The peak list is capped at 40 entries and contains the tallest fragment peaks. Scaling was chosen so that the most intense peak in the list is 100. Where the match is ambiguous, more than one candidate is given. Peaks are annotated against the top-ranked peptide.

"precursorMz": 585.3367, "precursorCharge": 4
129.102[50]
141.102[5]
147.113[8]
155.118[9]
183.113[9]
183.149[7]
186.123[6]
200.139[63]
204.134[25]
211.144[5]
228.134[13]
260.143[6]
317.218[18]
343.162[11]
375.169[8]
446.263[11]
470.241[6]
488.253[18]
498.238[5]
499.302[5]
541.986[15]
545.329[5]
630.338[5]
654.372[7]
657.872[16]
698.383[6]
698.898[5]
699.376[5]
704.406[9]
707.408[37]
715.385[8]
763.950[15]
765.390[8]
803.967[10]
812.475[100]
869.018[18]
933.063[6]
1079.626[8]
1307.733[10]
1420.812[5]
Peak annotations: y1 +K at 147.113, y2 +G at 204.134, y3 +I at 317.218, y4 +E at 446.263, y5 +V at 545.329, y12++ at 657.872, y13++ +V at 707.408, y14++ +L at 763.950, y15++ +P at 812.475, y15+++ at 541.986, y16++ +I at 869.018, y17++ +K at 933.063, y19+++ +DM at 704.406, b2 +NI at 228.134, b3 +D at 343.162, b6 +MKI at 715.385, y1-H2O at 129.102, y2-H2O at 186.123, y13-NH3++ at 698.898, y15-NH3++ at 803.967, a2 at 200.139, internal IP-CO at 183.149, internal IP at 211.144, internal MK at 260.143, internal DMK at 375.169, internal IDMK at 488.253
Peptide matches:
1. NIDMKIPLVVRLEGTNVEIGK (confidence 0.99)
Monoisotopic mass: 2337.3090 Da; Bonds covered: 13 of 20; From protein: Succinate--CoA ligase [ADP-forming] subunit beta (sucC, B2UMH5); Species: Akkermansia muciniphila

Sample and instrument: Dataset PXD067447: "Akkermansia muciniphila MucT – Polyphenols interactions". The sample was obtained from Akkermansia muciniphila ATCC BAA-835. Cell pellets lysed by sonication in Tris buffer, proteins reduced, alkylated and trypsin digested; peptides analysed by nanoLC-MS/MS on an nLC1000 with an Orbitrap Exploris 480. The sample: strain: MucT (ATCC BAA-835); material: cells; medium: basal medium; treatment: vehicle control; time: 21 h. Digestion protease: trypsin. Acquisition details: instrument Orbitrap Exploris 480, fragmentation HCD.